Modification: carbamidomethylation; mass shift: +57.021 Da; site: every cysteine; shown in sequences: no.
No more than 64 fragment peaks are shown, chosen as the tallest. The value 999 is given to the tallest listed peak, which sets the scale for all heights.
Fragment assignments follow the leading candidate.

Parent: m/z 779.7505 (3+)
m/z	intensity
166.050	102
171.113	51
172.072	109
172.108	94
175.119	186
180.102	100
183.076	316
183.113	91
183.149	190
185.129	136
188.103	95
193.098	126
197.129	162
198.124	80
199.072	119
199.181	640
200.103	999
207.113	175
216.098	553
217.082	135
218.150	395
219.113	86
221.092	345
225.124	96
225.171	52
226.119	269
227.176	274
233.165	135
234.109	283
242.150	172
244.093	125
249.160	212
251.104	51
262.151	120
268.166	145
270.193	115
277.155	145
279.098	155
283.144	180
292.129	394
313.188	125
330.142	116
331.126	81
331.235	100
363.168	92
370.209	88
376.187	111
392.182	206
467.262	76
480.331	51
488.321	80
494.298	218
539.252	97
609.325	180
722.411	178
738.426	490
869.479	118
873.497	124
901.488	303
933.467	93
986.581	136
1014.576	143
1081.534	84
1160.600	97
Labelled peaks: 738.426 = b(7)+, 218.150 = y(2)+, 292.129 = int. YGA, 901.488 = b(8)+, 494.298 = y(4)+, 392.182 = int. IDY, 175.119 = b(3)-H2O++, 609.325 = y(5)+, 722.411 = y(6)+, 268.166 = int. PLG, 1014.576 = b(9)+, 986.581 = a(9)+, 873.497 = a(8)+, 869.479 = y(7)+, 270.193 = b(2)+, 376.187 = int. FID, 331.235 = y(3)+, 1160.600 = y(10)+, 539.252 = int. YFID, 480.331 = b(4)+
Putative IDs: {"RLPLGSNYLYGAYFIDYLAK": "99%"}
PTMs: none
Explained intensity: 33%
Bond coverage: 12 of 19
Observed mass: 2336.230 Da
Residues the ladder does not order: R1-L2, P3-L4, G5-N7, G11-Y13, A19-K20

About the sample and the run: Biological source: Vibrio anguillarum. The study examines how the fish pathogen Vibrio anguillarum adapts its proteome to conditions mimicking vibriosis: growth phase, oxidative stress, iron limitation and exposure to salmon serum (complement). Cell pellets and secretomes were profiled by label-free proteomics. Protease used: trypsin. Instrument: Q Exactive (fragmentation by HCD).